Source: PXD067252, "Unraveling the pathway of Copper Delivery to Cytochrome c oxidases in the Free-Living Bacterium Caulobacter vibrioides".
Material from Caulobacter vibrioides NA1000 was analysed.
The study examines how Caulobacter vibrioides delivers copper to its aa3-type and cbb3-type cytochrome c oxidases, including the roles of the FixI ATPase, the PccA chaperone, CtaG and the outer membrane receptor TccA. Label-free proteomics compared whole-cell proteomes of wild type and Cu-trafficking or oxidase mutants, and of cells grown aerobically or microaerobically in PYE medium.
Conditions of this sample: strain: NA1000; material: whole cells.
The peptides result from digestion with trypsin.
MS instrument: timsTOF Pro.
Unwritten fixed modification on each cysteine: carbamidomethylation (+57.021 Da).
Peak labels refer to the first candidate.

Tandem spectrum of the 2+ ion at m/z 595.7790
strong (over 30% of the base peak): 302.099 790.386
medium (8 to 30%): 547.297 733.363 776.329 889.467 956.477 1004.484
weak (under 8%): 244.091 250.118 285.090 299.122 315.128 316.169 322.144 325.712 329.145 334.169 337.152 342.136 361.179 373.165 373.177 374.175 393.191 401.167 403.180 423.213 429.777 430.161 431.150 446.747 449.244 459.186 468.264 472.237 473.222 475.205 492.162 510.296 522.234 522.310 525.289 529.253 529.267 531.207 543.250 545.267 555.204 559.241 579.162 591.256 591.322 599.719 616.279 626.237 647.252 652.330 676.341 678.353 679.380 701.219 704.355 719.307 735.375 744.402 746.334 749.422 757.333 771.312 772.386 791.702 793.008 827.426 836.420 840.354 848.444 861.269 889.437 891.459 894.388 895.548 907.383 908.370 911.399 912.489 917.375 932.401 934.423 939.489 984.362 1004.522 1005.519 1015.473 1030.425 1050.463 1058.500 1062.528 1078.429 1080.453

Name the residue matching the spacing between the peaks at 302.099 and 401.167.
The gap equals 99.068 and corresponds to valine (V), which has a residue mass of 99.068.

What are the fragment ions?
GGE internal (244.091), b(3) (302.099), N[+0.9840]VGG internal (329.145), b(4) (401.167), y(10)-H2O++ (529.253), y(4) (547.297), b(7)-H2O (626.237), y(5) (676.341), y(6) (733.363), y(7)-H2O (772.386), y(7) (790.386), y(8) (889.467), y(9) (1004.484), y(10)-NH3 (1058.500)

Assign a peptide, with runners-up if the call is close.
#1 DAN[+0.9840]VGGEVLCR | 99%

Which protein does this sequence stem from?
Small ribosomal subunit protein uS8 (rpsH, B8H4E8), residues 120 to 130.

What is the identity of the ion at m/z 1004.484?
mz=1004.484; ion=y(9); description=the last 9 residues (NVGGEVLCR), charge 1+